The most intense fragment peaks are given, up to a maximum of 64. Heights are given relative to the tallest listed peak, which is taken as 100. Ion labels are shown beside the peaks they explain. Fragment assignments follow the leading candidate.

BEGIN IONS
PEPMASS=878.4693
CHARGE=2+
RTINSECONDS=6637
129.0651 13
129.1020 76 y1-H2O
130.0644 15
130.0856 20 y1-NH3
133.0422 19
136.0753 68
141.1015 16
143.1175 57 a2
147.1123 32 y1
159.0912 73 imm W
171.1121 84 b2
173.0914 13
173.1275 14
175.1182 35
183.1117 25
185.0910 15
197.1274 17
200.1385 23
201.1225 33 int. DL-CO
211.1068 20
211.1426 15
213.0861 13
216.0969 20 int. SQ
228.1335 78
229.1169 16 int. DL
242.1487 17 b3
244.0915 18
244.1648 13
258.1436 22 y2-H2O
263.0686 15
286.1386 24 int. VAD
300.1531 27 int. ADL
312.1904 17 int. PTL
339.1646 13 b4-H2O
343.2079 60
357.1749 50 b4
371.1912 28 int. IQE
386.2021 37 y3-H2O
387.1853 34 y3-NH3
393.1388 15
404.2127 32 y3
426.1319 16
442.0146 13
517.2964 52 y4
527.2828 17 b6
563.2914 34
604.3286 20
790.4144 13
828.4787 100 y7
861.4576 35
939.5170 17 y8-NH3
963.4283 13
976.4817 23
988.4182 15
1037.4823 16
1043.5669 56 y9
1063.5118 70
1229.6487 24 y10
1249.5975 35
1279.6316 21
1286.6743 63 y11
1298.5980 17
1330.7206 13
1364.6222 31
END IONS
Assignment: AVADLGWSQPTLIQEK
Confidence: 99%
Runners-up: none
PTMs: none | Chemical formula: C79H126N20O25 | Precursor mass error: +2.1 ppm | Intensity explained: 53% | Organism: Sparus aurata | Measured neutral mass: 1754.924 Da
Probably co-isolated: LNYDWSDANLGYPAR, charge 2, m/z 877.91; its peaks: y1 175.1182, b2 228.1335, y3 343.2079, y5 563.2914, y7 790.4144, y8 861.4576, y9 976.4817, y10 1063.5118, y11 1249.5975, y12 1364.6222

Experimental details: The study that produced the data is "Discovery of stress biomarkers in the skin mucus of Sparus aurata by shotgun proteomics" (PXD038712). The specimen is from Sparus aurata. Sample conditions: material: skin mucus; treatment: hypoxia. Digest: trypsin. Recorded on Q Exactive.